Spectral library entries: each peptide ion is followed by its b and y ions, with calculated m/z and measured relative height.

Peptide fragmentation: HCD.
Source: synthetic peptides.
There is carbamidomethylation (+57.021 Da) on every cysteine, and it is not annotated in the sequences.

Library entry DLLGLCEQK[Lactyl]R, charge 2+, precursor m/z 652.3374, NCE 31
175.119,23(y1) 229.118,100(b2) 342.202,13(b3) 375.235,10(y2) 399.224,35(b4) 481.740,9(y7++)
503.294,15(y3) 512.308,4(b5) 632.336,28(y4) 801.381,1(b7) 929.440,1(b8) 962.472,21(y7)
1075.556,1(y8) 1129.556,1(b9)

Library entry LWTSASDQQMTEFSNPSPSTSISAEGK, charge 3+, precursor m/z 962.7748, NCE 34
147.113,20(y1) 204.134,27(y2) 300.171,28(b2) 333.177,9(y3) 401.218,8(b3) 404.214,8(y4)
488.751,28(y10++) 491.246,51(y5) 604.330,13(y6) 691.362,10(y7) 792.410,18(y8) 879.442,18(y9)
889.405,8(b8) 976.495,100(y10) 999.460,9(y19++) 1063.527,16(y11) 1160.579,77(y12) 1164.518,7(y22++)
1274.622,10(y13) 1361.654,10(y14)

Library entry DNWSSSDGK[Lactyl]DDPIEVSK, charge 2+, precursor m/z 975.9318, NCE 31
147.113,44(y1) 230.077,94(b2) 234.145,88(y2) 333.213,42(y3) 416.156,37(b3) 462.256,58(y4)
503.188,21(b4) 551.785,3(y9++) 575.340,3(y5) 580.296,2(y10++) 590.221,2(b5) 672.393,100(y6)
677.253,3(b6) 724.841,3(y13++) 745.307,1(b13++) 768.357,1(y14++) 787.420,19(y7) 861.397,7(y15++)
902.447,32(y8) 918.418,1(y16++) 1049.417,3(b9) 1159.584,1(y10)

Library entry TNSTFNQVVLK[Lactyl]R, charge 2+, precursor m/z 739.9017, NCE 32
175.119,88(y1) 216.098,100(b2) 303.130,35(b3) 375.235,46(y2) 404.178,5(b4) 464.782,4(y7++)
488.319,79(y3) 538.317,2(y8++) 587.388,89(y4) 632.356,1(y10++) 652.846,1(b11++) 665.289,4(b6)
686.456,73(y5) 793.348,4(b7) 814.515,41(y6) 892.416,2(b8) 928.557,95(y7) 991.484,1(b9)
1075.626,57(y8) 1176.674,25(y9) 1263.706,37(y10)

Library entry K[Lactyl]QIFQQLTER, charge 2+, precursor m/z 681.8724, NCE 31
175.119,27(y1) 304.162,10(y2) 329.182,100(b2) 359.200,2(b5++) 387.709,1(y6++) 405.209,16(y3)
423.229,1(b6++) 442.266,35(b3) 461.243,1(y7++) 518.293,15(y4) 589.334,4(b4) 594.817,1(b9++)
646.352,26(y5) 717.393,2(b5) 774.410,41(y6) 845.452,1(b6) 921.479,75(y7) 958.536,1(b7)
1034.563,92(y8) 1162.621,18(y9)

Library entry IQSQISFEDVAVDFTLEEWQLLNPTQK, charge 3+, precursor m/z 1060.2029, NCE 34
147.113,14(y1) 242.150,100(b2) 329.182,63(b3) 376.219,10(y3) 457.241,25(b4) 570.325,21(b5)
933.468,6(b8) 1147.563,10(b10) 1305.142,52(y22++) 1361.684,19(y23++) 1425.714,9(y24++) 1469.229,28(y25++)

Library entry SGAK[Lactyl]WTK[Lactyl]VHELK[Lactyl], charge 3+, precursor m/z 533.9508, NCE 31
110.071,100(y1++) 145.061,39(b2) 216.098,11(b3) 299.663,4(y4++) 349.198,7(y5++) 416.214,13(b4)
449.256,12(y6++) 461.261,12(y3) 499.779,17(y7++) 570.296,4(b9++) 592.819,25(y8++) 598.320,14(y4)
602.293,2(b5) 691.359,9(b11++) 692.877,14(y9++) 697.388,13(y5) 703.341,6(b6) 728.396,13(y10++)
756.906,5(y11++) 897.504,10(y6) 998.552,19(y7) 1184.631,8(y8)

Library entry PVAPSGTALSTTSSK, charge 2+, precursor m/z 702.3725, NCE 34
147.113,6(y1) 197.128,86(b2) 234.145,5(y2) 268.166,53(b3) 321.177,5(y3) 365.218,2(b4)
422.225,6(y4) 509.272,2(b6) 523.272,7(y5) 568.793,35(y12++) 604.312,13(y13++) 610.304,24(y6)
681.357,2(b8) 723.388,16(y7) 794.425,14(y8) 895.473,7(y9) 952.495,21(y10) 1039.527,32(y11)
1136.579,100(y12) 1207.616,40(y13) 1306.685,5(y14)

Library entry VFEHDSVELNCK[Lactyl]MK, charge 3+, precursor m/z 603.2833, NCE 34
147.113,55(y1) 247.144,11(b2) 278.153,31(y2) 358.156,16(b6++) 478.269,41(y3) 513.246,11(b4)
628.273,36(b5) 715.305,80(b6) 716.832,9(y11++) 814.373,48(b7) 943.416,100(b8)